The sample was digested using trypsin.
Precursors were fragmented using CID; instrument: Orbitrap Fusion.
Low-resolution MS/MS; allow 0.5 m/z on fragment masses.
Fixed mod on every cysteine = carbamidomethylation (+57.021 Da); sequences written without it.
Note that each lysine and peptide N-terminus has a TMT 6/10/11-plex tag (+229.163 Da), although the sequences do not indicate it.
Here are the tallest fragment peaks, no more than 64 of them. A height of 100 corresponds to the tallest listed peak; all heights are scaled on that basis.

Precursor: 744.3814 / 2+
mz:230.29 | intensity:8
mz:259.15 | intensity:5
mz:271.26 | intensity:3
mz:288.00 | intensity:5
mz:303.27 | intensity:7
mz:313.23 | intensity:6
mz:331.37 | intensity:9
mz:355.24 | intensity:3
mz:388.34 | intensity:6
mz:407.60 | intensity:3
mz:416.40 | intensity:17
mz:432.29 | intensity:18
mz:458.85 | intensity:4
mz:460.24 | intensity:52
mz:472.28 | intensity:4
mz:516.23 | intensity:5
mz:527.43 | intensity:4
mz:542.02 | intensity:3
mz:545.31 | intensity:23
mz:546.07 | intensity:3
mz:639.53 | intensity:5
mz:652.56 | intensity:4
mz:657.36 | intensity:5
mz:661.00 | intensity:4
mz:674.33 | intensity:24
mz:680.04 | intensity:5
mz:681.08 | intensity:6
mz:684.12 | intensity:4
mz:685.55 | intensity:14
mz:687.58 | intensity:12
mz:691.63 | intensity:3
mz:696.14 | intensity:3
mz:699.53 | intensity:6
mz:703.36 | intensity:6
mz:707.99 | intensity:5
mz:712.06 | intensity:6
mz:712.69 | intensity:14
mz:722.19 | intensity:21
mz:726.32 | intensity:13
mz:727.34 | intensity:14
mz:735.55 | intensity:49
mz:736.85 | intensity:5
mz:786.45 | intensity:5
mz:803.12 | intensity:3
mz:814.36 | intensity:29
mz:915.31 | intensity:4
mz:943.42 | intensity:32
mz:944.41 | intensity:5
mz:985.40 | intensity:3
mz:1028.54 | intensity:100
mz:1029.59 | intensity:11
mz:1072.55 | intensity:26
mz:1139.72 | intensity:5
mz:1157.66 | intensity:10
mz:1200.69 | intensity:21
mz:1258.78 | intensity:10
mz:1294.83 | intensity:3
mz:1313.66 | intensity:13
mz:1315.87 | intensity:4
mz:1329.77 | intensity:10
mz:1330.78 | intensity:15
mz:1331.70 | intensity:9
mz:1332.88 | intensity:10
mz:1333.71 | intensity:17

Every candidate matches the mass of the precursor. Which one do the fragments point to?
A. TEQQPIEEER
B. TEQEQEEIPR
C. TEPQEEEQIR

Choose C, TEPQEEEQIR. Matched b and y ions by option: 5 for A, 5 for B and 15 for C.

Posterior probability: 0.99
Identified fragments:
mz,ion
1028.54,y8
460.24,b2
735.55,precursor-H2O^2+
943.42,b6
814.36,b5
1072.55,b7
674.33,y5
545.31,y4
1200.69,b8
432.29,a2
416.40,y3
685.55,b4
1313.66,b9
1029.59,y8 M+1
1157.66,y9
331.37,b1
303.27,a1
944.41,b6 M+1
527.43,y4-H2O
271.26,y2-NH3